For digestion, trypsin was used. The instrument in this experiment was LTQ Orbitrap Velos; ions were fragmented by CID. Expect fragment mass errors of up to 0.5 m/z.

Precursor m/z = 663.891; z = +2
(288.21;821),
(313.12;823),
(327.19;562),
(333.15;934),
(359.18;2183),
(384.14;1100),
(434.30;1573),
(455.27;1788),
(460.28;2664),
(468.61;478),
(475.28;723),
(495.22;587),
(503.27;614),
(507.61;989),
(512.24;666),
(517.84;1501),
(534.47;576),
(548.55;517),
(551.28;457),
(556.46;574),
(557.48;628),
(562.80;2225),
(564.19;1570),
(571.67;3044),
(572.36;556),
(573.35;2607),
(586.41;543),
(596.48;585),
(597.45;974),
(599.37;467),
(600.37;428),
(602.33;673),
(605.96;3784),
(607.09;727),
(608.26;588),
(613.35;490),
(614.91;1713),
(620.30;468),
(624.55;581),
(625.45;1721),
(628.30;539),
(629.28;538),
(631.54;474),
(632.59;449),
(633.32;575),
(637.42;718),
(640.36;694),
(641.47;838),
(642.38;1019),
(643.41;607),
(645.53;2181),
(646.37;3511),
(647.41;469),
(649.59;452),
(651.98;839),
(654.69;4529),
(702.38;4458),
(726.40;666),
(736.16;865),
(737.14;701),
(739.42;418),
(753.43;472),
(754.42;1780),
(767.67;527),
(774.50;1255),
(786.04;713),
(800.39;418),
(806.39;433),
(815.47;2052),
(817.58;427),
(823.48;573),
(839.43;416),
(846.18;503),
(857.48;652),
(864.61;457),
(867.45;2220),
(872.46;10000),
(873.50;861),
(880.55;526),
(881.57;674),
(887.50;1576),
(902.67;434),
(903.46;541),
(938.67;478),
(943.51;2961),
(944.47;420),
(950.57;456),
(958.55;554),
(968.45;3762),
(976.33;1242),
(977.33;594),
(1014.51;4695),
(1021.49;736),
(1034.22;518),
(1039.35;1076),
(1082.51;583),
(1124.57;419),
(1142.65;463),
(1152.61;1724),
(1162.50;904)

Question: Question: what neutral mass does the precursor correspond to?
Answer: With 1.00728 as the proton mass, (m/z − 1.00728) × 2 = 1325.767 Da.

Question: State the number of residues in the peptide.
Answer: The peptide has 13 residues.

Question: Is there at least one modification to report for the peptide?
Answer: No modifications to list.

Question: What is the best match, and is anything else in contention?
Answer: ALQAAGLEITAIR (confident)

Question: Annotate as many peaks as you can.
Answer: 288.21 [y2+], 313.12 [b3+], 359.18 [y3+], 384.14 [b4+], 455.27 [b5+], 460.28 [y4+], 495.22 [b6-NH3+], 512.24 [b6+], 571.67 [y11++], 573.35 [y5+], 625.45 [b7+], 654.69 [precursor-H2O++], 702.38 [y6+], 726.40 [a8+], 754.42 [b8+], 815.47 [y7+], 839.43 [a9+], 867.45 [b9+], 872.46 [y8+], 873.50 [y8+ 13C], 943.51 [y9+], 944.47 [y9+ 13C], 950.57 [b10-H2O+], 968.45 [b10+], 1014.51 [y10+], 1021.49 [b11-H2O+], 1142.65 [y11+], 1152.61 [b12+]